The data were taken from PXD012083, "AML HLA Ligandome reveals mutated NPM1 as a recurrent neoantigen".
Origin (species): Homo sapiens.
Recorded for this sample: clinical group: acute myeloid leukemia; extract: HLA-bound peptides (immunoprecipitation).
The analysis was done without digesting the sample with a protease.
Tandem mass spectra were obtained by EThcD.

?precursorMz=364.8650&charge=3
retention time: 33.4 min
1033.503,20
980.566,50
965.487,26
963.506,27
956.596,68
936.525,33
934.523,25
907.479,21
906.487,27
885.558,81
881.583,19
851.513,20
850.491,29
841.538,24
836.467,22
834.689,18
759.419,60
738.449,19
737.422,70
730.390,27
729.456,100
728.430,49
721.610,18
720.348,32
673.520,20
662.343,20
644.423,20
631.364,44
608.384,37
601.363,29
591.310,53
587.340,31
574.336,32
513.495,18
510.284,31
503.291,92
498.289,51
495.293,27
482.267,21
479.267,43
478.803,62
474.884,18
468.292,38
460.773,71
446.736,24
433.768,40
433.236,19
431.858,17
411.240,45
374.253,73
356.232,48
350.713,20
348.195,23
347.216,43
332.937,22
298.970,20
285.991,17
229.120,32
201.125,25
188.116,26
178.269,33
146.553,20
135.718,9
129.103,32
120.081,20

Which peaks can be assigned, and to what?
m/z 479.267: y5
m/z 446.736: y9^2
m/z 188.116: z2
m/z 591.310: z7
m/z 720.348: z8
m/z 201.125: b2
m/z 374.253: c3
m/z 503.291: c4
m/z 574.336: c5
m/z 631.364: c6
m/z 759.419: c8
m/z 906.487: c9
m/z 963.506: c10
m/z 129.103: y1-H2O
m/z 120.081: imm F

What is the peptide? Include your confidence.
1. SIREAGGAFGK (99%)

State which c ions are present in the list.
c3, c4, c5, c6, c8, c9 and c10.